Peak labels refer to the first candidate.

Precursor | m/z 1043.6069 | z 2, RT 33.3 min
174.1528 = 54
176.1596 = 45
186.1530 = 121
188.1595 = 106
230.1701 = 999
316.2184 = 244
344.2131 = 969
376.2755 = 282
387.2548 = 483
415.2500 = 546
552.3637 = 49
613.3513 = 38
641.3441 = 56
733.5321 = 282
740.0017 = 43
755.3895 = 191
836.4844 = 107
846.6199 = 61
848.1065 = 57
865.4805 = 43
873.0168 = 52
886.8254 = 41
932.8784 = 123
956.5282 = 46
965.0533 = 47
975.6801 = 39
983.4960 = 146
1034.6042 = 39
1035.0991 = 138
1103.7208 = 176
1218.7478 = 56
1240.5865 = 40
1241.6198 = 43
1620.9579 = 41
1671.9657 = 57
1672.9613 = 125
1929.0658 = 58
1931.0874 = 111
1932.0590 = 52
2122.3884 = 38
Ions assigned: 230.1701: whole tag | 316.2184: a1 | 344.2131: b1 | 376.2755: y1 | 387.2548: a2 | 415.2500: b2 | 613.3513: a4 | 641.3441: b4 | 733.5321: y2 | 755.3895: b5 | 836.4844: y10++ | 846.6199: y3 | 983.4960: b7 | 1034.6042: precursor-H2O++ | 1035.0991: precursor-NH3++ | 1103.7208: y5 | 1218.7478: y6 | 1240.5865: b9 | 1671.9657: y10
ID: [+229.1629]-NAPENLDEQIK[+229.1629]K[+229.1629] (very high)
Bond coverage: 9 of 11; Protein match: Complex I assembly factor ACAD9, mitochondrial (Acad9, Q8JZN5); Residues whose order the peaks leave open: P3-E4, E8-Q9

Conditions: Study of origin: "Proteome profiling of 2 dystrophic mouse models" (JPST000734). This one is from Mus musculus. Sample conditions: strain: C57BL/6 background; material: tibialis anterior muscle; health: mixed: healthy and Duchenne muscular dystrophy models; multiplexed genotypes: wild type, mdx, mdx52 (3 mice each); fraction: IEF fraction 65. Proteins were digested with trypsin. Instrument: Q Exactive (fragmentation by HCD).